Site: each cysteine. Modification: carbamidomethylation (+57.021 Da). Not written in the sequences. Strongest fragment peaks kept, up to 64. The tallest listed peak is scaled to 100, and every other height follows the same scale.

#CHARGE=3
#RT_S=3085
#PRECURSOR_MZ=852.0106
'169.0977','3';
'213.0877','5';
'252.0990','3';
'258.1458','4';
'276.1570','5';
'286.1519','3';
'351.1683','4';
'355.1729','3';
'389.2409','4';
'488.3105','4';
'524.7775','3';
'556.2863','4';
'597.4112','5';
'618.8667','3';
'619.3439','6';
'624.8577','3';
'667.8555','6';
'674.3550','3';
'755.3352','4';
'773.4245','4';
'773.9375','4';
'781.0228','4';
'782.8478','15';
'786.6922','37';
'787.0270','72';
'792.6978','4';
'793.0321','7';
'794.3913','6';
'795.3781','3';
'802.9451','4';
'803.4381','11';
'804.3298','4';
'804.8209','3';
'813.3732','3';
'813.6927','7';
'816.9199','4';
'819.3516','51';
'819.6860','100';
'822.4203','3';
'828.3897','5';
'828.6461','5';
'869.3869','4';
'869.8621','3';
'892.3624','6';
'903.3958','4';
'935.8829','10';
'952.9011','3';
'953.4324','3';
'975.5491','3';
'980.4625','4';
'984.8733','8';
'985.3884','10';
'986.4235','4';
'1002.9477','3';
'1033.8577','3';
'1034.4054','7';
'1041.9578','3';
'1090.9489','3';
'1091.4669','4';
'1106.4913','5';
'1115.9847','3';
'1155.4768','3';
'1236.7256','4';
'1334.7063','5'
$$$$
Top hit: RES(ph)VVS(ph)GDDRAEEDMDDVLEK
Certainty: 99%
Competing matches: n/a
Calculated mass: 2552.9979 Da; Bond coverage: 5 of 20; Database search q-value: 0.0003; Protein: Microtubule-associated protein 1B (Map1b, P14873); Residues: 987-1007; Protein's organism: Mus musculus; Residues whose order the peaks leave open: R1-E2, S3-D8, D9-D17, E20-K21
Annotation: 276.1570: y2, 389.2409: y3, 488.3105: y4, 782.8478: y13^2, 286.1519: b2, 1033.8577: b17^2, 258.1458: y2-H2O, 355.1729: b3-H3PO4, 892.3624: b8-H3PO4, 804.3298: b14-H3PO4^2, 984.8733: b17-H3PO4^2, 1034.4054: b18-H3PO4^2, 1090.9489: b19-H3PO4^2, 1155.4768: b20-H3PO4^2, 819.3516: parent-H3PO4^3, 819.6860: parent-H3PO4^3+i

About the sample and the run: Species of origin: Mus musculus. The sample: strain: C57; material: sensorimotor cortex homogenate; treatment: alpha-synuclein preformed fibrils; time: 3 months post-injection; extract: phosphopeptide enrichment (PolyMAC). The protease here was trypsin. Recorded with HCD fragmentation (instrument: Orbitrap Fusion Lumos).